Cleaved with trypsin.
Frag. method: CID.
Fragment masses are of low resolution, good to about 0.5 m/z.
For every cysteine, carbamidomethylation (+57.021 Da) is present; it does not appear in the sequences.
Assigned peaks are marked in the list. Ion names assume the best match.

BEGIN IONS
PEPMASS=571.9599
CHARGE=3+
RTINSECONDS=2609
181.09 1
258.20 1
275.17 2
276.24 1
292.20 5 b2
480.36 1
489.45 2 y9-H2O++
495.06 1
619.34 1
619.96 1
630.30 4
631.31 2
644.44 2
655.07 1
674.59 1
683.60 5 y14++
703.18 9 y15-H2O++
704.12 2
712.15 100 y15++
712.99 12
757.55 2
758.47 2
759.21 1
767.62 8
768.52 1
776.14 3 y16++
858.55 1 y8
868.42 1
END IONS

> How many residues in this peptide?
Residues: 17.

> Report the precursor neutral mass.
1712.858 Da [(m/z − 1.00728) × 3].

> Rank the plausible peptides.
YQGGANAGHTLVVNGQK
Posterior probability: 99%
Also possible: n/a

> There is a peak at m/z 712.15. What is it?
The signal at m/z 712.15 is annotated y15++: the last 15 residues (GGANAGHTLVVNGQK), charge 2+.

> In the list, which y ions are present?
y8, y14, y15 and y16.

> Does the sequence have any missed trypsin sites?
No, none.

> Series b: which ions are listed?
b2.